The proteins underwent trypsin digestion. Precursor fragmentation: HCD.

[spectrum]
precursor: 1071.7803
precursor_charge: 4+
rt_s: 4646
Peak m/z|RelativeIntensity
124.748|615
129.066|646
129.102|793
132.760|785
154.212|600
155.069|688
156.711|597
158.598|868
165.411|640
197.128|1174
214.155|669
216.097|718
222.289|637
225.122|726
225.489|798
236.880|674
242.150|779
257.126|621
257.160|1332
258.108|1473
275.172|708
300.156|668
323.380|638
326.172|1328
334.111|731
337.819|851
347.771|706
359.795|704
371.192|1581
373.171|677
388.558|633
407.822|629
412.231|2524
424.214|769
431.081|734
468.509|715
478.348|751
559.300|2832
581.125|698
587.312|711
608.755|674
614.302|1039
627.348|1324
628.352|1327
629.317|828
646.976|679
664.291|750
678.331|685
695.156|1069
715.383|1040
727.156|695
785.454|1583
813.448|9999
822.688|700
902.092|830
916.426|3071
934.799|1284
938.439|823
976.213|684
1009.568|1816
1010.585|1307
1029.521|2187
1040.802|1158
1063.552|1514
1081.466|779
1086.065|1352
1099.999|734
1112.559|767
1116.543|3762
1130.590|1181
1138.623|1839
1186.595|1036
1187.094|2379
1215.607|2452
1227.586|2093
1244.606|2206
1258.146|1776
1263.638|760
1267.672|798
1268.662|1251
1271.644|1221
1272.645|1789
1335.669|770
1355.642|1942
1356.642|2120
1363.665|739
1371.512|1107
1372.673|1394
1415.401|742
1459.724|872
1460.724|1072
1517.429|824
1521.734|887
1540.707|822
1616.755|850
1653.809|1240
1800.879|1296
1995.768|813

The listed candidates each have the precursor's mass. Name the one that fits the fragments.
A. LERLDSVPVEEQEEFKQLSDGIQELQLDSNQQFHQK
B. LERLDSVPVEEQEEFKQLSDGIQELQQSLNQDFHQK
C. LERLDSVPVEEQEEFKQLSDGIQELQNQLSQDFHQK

Answer B: LERLDSVPVEEQEEFKQLSDGIQELQQSLNQDFHQK.

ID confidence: high, 99%
Fragment annotation: y1-H2O = 129.102, b2-H2O = 225.122, y2-H2O = 257.160, y2 = 275.172, internal-PVE = 326.172, internal-IQE = 371.192, internal-LSDG = 373.171, y3 = 412.231, y4 = 559.300, y10-NH3++ = 614.302, b5 = 627.348, y11-NH3++ = 678.331, a7 = 785.454, b7 = 813.448, y7 = 916.426, b9 = 1009.568, y8 = 1029.521, y9 = 1116.543, b10 = 1138.623, b20++ = 1186.595, b20++ iso1 = 1187.094, y10-NH3 = 1227.586, y10 = 1244.606, b11 = 1267.672, b22++ = 1271.644, b23++ = 1335.669, y11-NH3 = 1355.642, y11-NH3 iso1 = 1356.642, y11 = 1372.673, b14 = 1653.809, b15 = 1800.879